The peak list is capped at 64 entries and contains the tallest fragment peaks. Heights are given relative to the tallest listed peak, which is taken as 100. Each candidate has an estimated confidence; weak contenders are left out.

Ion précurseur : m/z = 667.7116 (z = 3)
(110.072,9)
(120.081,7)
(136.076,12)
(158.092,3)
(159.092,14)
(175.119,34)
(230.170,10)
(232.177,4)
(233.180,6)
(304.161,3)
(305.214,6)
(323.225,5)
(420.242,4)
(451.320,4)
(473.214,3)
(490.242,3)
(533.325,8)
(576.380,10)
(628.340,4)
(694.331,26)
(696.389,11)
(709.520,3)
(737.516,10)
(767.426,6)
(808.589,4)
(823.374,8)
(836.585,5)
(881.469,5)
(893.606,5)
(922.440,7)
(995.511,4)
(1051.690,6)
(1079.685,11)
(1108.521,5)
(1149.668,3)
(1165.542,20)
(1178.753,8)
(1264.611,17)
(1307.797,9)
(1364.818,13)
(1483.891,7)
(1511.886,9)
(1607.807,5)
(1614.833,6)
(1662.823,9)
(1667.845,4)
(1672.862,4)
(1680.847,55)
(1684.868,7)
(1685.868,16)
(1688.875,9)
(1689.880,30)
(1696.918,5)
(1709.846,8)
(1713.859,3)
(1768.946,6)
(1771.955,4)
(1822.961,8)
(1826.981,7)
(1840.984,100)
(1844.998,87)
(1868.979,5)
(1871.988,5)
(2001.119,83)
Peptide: [TMTpro]-K[TMTpro]VGWVEGFWER
Estimated probability: 0.99
Mods: a TMTpro tag on the N-terminus and a TMTpro tag on K1; Precursor error: +0.0 ppm; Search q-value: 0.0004; Precursor neutral mass: 2000.113 Da; Order not fixed by the main ion series: none
Peak labels: 2001.12: prec, 175.12: y1, 694.33: y5, 1165.54: y9, 1264.61: y10, 159.09: imm W, 1364.82: b7, 1079.69: b4, 737.52: b1, 1511.89: b8, 1307.80: b6, 823.37: y6, 1178.75: b5, 120.08: imm F, 1483.89: a8, 922.44: y7, 1051.69: a4, 305.21: cleaved tag, 1108.52: y8, 836.59: b2, 893.61: b3, 808.59: a2, 473.21: y3-NH3, 490.24: y3, 158.09: y1-NH3, 709.52: a1, 304.16: y2

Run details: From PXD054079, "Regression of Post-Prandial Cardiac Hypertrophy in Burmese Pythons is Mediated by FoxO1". Taxon: Python bivittatus. Digestion: trypsin. Spectra were acquired on Q Exactive HF-X. Processing: isotope clusters collapsed and converted to charge 1; other peaks left as measured.